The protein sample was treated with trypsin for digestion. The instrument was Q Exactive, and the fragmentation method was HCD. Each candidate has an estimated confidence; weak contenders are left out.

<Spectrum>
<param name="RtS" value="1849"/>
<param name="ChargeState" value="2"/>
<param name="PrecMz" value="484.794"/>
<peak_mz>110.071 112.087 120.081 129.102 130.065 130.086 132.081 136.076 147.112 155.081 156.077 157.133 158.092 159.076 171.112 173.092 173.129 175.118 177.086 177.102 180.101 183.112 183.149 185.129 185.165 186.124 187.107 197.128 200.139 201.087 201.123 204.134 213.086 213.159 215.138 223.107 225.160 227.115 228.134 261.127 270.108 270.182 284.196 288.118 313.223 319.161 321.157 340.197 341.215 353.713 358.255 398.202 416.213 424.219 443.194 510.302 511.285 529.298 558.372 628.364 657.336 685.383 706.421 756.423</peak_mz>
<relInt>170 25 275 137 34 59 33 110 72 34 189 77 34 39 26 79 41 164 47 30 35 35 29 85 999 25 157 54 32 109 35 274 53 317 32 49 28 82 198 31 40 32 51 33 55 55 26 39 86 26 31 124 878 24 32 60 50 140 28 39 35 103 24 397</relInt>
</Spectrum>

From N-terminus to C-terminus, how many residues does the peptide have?
Length: 10 residues.

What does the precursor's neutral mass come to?
Take the m/z, subtract 1.00728, multiply what remains by 2, and you get 967.573 Da.

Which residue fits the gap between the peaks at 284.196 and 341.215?
The gap equals 57.019 and corresponds to glycine (G), which has a residue mass of 57.021.

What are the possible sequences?
VIAGVLPDGK - 99%

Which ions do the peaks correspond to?
- 185.165: a2
- 416.213: y4
- 756.423: y8
- 213.159: b2
- 204.134: y2
- 228.134: internal AGV
- 187.107: y2-NH3
- 529.298: y5
- 129.102: y1-H2O
- 398.202: y4-H2O
- 685.383: y7
- 341.215: b4
- 185.129: internal IA
- 157.133: internal IA-CO
- 147.112: y1
- 130.086: y1-NH3
- 313.223: a4
- 319.161: y3
- 213.086: internal PD
- 284.196: b3
- 511.285: y5-H2O
- 270.108: internal PDG
- 628.364: y6
- 270.182: internal GVL
- 186.124: y2-H2O

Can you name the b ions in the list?
b2, b3 and b4.

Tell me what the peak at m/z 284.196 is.
That's b3 at m/z 284.196, in other words the first 3 residues (VIA), charge 1+.